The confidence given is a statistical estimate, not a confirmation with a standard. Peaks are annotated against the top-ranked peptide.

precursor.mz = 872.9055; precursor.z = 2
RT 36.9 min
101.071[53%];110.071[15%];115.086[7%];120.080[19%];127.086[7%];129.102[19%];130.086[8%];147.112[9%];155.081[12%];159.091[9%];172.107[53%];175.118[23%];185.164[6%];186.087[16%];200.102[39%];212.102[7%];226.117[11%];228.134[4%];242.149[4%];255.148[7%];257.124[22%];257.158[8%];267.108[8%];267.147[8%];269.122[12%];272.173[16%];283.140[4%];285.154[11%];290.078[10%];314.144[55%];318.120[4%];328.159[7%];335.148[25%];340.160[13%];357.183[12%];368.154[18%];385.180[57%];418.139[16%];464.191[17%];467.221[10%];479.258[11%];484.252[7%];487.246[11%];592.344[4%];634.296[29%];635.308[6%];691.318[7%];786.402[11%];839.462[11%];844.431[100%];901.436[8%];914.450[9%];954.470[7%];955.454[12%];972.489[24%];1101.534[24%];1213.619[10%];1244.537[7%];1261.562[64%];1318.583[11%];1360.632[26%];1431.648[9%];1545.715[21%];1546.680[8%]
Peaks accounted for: 101.07 is a1; 172.11 is a2; 175.12 is y1; 186.09 is internal AGG; 200.10 is b2; 226.12 is internal QP; 228.13 is internal GAV; 257.12 is b3; 285.15 is internal GGAV; 290.08 is internal C[+57.0215]E; 314.14 is b4; 318.12 is y2-NH3; 335.15 is y2; 385.18 is b5; 418.14 is internal C[+57.0215]EQ; 464.19 is y3; 484.25 is b6; 634.30 is y5; 844.43 is y7; 954.47 is y8-H2O; 972.49 is y8; 1101.53 is y9; 1244.54 is y10-NH3; 1261.56 is y10; 1360.63 is y11; 1545.72 is y14
Matches:
1) [+57.0215]-AAGGAVC[+57.0215]EQPLGLEC[+57.0215]R - more likely than not, 70%
Neutral mass: 1743.796 Da

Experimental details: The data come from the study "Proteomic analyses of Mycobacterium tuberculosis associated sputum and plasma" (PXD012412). The study covers Mycobacterium tuberculosis and Homo sapiens. Digestion was done with trypsin. Fragment spectra were generated by HCD and measured on Q Exactive.